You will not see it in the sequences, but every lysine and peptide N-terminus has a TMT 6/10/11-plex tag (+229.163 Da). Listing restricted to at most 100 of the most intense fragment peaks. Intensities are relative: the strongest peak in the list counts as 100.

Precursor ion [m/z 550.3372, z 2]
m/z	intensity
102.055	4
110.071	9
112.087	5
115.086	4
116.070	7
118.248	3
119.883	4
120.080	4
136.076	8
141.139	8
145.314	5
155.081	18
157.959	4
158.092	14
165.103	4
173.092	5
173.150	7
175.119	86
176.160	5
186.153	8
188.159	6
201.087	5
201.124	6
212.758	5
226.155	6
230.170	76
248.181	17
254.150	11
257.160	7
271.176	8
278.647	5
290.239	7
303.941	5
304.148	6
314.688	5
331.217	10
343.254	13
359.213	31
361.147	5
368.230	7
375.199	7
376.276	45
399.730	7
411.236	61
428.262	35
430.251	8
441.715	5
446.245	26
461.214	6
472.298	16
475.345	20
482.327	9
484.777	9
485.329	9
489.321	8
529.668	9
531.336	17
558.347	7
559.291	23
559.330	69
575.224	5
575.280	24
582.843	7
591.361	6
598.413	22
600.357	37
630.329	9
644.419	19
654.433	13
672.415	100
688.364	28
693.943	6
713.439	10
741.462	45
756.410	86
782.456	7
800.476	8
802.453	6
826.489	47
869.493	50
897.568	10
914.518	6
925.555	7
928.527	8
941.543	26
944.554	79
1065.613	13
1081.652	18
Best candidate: ESLLPGVR, 0.99
Modifications: only the fixed ones
Formula: C46[13C]4H87N12[15N]O14
Theoretical neutral mass: 1098.6600 Da
Mass error: -0.1 ppm
Explained intensity: 45%
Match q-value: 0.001
Residues whose order the peaks leave open: P5-G6
Fragment assignments: 175.12 = y1, 428.26 = y4, 271.18 = y5++, 654.43 = y6, 741.46 = y7, 359.21 = b1, 446.25 = b2, 559.33 = b3, 672.42 = b4, 826.49 = b6, 925.56 = b7, 158.09 = y1-NH3, 257.16 = y2-NH3, 411.24 = y4-NH3, 331.22 = a1, 531.34 = a3, 644.42 = a4, 254.15 = internal PGV, 102.06 = imm(E), 112.09 = imm(R-NH3), 230.17 = whole tag

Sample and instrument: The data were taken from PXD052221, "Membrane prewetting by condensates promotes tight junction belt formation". The analysed material came from Canis lupus familiaris. Conditions of this sample: strain: MDCK-II. Cleavage enzyme: trypsin. What were the spectra measured on? Orbitrap Fusion Lumos.